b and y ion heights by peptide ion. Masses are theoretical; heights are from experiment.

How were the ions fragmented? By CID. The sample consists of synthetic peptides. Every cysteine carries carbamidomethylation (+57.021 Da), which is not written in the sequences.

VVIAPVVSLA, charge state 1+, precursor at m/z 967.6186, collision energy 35
383.265 (0.030) = b4
480.318 (0.040) = b5
579.386 (0.120) = b6
585.361 (0.300) = y6
656.398 (0.160) = y7
678.455 (0.300) = b7
765.487 (0.300) = b8
769.482 (0.060) = y8
878.571 (1.000) = b9

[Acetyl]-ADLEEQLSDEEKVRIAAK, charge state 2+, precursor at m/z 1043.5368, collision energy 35
342.166 (0.200) = b3
402.271 (0.050) = y4
471.209 (0.360) = b4
522.314 (0.010) = y9++
558.372 (0.230) = y5
600.251 (0.280) = b5
623.344 (0.010) = y11++
657.441 (0.280) = y6
679.886 (0.040) = y12++
715.320 (0.010) = b12++
728.310 (0.140) = b6
743.915 (0.170) = y13++
785.536 (0.380) = y7
808.436 (0.310) = y14++
841.394 (0.450) = b7
842.905 (0.300) = b14++
872.957 (0.110) = y15++
899.447 (0.110) = b15++
914.578 (0.330) = y8
928.426 (0.080) = b8
929.499 (1.000) = y16++
934.965 (0.210) = b16++
970.484 (0.320) = b17++
987.013 (0.170) = y17++
1043.621 (0.020) = y9
1158.648 (0.250) = y10
1172.495 (0.020) = b10
1245.680 (0.730) = y11
1301.538 (0.030) = b11
1358.764 (0.370) = y12
1486.822 (0.090) = y13
1528.701 (0.210) = b13
1615.865 (0.100) = y14
1684.802 (0.070) = b14
1744.908 (0.040) = y15
1797.886 (0.040) = b15
1868.924 (0.020) = b16

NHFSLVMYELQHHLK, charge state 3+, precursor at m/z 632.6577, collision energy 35
252.109 (0.137) = b2
260.197 (0.025) = y2
267.661 (0.012) = y4++
388.232 (0.050) = y6++
397.256 (0.062) = y3
399.178 (0.050) = b3
415.205 (0.012) = b7++
452.754 (0.038) = y7++
486.210 (0.025) = b4
496.737 (0.038) = b8++
534.315 (0.125) = y4
561.258 (0.025) = b9++
599.294 (0.038) = b5
599.805 (0.100) = y9++
617.800 (0.025) = b10++
649.340 (0.050) = y10++
662.373 (0.050) = y5
681.829 (0.025) = b11++
698.362 (0.062) = b6
705.882 (0.050) = y11++
749.398 (0.375) = y12++
750.359 (0.112) = b12++
775.457 (0.062) = y6
818.888 (0.162) = b13++
822.932 (1.000) = y13++
829.403 (0.075) = b7
875.430 (0.188) = b14++
891.461 (0.012) = y14++
904.500 (0.050) = y7
992.466 (0.025) = b8
1067.563 (0.038) = y8
1121.508 (0.025) = b9
1198.604 (0.025) = y9

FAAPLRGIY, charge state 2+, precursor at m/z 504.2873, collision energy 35
182.081 (0.130) = y1
219.113 (0.490) = b2
290.150 (0.330) = b3
328.698 (0.010) = b6++
359.716 (0.280) = y6++
395.235 (0.600) = y7++
413.750 (0.290) = b8++
430.753 (0.010) = y8++
508.288 (0.020) = y4
621.372 (0.030) = y5
656.388 (0.040) = b6
713.409 (0.010) = b7
718.425 (1.000) = y6
789.462 (0.570) = y7
826.493 (0.340) = b8
860.499 (0.040) = y8

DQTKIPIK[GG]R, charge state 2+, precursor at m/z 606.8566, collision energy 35
175.119 (0.010) = y1
244.093 (0.090) = b2
314.200 (0.010) = y4++
342.190 (0.020) = b6++
345.140 (0.060) = b3
417.257 (0.100) = y2
434.790 (0.050) = y6++
473.235 (0.080) = b4
485.314 (0.110) = y7++
519.801 (0.030) = b8++
530.341 (0.010) = y3
549.343 (0.730) = y8++
586.320 (0.350) = b5
627.394 (1.000) = y4
683.372 (0.070) = b6
740.478 (0.330) = y5
796.456 (0.020) = b7
868.573 (0.080) = y6
969.620 (0.070) = y7
1038.594 (0.040) = b8

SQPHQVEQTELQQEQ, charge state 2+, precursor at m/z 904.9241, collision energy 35
276.119 (0.020) = y2
404.178 (0.110) = y3
450.210 (0.030) = b4
532.236 (0.130) = y4
578.268 (0.040) = b5
582.768 (0.020) = b10++
639.310 (0.020) = b11++
645.320 (0.170) = y5
677.337 (0.180) = b6
703.339 (0.060) = b12++
767.368 (0.160) = b13++
774.363 (0.090) = y6
797.379 (1.000) = y13++
806.379 (0.210) = b7
831.890 (0.990) = b14++
861.408 (0.050) = y14++
875.411 (0.170) = y7
934.438 (0.230) = b8
1003.469 (0.100) = y8
1035.485 (0.110) = b9
1132.512 (0.120) = y9
1164.528 (0.340) = b10
1231.580 (0.040) = y10
1277.612 (0.470) = b11
1359.639 (0.020) = y11
1405.671 (0.460) = b12
1533.729 (0.150) = b13
1593.750 (0.030) = y13
1662.772 (0.020) = b14

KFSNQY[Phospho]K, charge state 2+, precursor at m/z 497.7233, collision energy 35
147.113 (0.030) = y1
276.171 (0.180) = b2
303.156 (0.020) = b5++
360.142 (0.010) = y5++
363.203 (0.020) = b3
390.142 (0.120) = y2
424.671 (0.070) = b6++
433.676 (0.090) = y6++
477.246 (0.080) = b4
518.201 (0.050) = y3
605.304 (0.050) = b5
632.244 (0.100) = y4
719.276 (0.800) = y5
848.334 (0.220) = b6
866.344 (1.000) = y6

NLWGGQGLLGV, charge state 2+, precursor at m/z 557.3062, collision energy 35
175.108 (0.230) = y2
228.134 (0.170) = b2
288.192 (0.310) = y3
401.276 (0.060) = y4
414.214 (0.520) = b3
458.297 (0.490) = y5
471.235 (0.180) = b4
528.257 (0.100) = b5
586.356 (0.100) = y6
643.377 (0.130) = y7
656.315 (0.340) = b6
700.399 (0.610) = y8
713.337 (0.050) = b7
826.421 (0.460) = b8
886.478 (0.080) = y9
939.505 (1.000) = b9
996.526 (0.240) = b10